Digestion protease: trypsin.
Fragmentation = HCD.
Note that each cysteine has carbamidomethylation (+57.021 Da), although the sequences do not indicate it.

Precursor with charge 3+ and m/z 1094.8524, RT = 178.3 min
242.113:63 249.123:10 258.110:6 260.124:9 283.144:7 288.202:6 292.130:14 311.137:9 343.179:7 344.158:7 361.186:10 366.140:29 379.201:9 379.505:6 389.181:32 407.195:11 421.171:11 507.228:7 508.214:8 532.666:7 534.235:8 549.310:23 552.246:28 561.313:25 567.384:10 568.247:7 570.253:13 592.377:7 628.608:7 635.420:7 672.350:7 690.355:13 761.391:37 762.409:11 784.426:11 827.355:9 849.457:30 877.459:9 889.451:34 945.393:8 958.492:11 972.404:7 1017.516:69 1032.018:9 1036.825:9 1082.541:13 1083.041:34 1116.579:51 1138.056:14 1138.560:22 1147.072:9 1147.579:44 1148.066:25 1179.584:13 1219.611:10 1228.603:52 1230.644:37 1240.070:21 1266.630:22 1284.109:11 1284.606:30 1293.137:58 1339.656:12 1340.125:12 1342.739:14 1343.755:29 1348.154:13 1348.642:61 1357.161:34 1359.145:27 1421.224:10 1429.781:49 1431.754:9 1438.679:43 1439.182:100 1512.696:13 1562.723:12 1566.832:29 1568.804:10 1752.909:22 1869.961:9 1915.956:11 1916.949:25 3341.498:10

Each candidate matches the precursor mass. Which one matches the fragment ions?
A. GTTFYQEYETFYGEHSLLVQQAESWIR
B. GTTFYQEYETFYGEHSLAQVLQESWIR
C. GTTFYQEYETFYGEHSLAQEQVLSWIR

GTTFYQEYETFYGEHSLLVQQAESWIR, listed as A.

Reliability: confident
Fragment assignments: {"b(3)-H2O": 242.113, "int TF": 249.123, "int QE": 258.110, "b(3)": 260.124, "int FY-CO": 283.144, "y(2)": 288.202, "int YQ": 292.130, "int FY": 311.137, "b(4)-H2O": 389.181, "b(4)": 407.195, "int YQE": 421.171, "b(5)-H2O": 552.246, "y(4)": 561.313, "b(5)": 570.253, "y(5)-H2O": 672.350, "y(5)": 690.355, "y(6)": 761.391, "b(7)": 827.355, "y(7)": 889.451, "y(16) 2+": 958.492, "b(8)-H2O": 972.404, "y(8)": 1017.516, "y(17) 2+": 1032.018, "y(18) 2+": 1082.541, "y(9)": 1116.579, "y(19)-H2O 2+": 1138.056, "y(19)-NH3 2+": 1138.560, "y(19) 2+": 1147.072, "y(20)-H2O 2+": 1219.611, "y(20) 2+": 1228.603, "y(21)-H2O 2+": 1284.109, "y(21)-NH3 2+": 1284.606, "y(21) 2+": 1293.137, "y(11)": 1342.739, "y(22)-H2O 2+": 1348.154, "y(22)-NH3 2+": 1348.642, "y(22) 2+": 1357.161, "y(12)": 1429.781, "y(23) 2+": 1438.679, "y(23) 2+ isotope": 1439.182, "y(25) 2+": 1562.723, "y(13)": 1566.832, "y(15)": 1752.909, "y(16)": 1915.956, "y(16) isotope": 1916.949}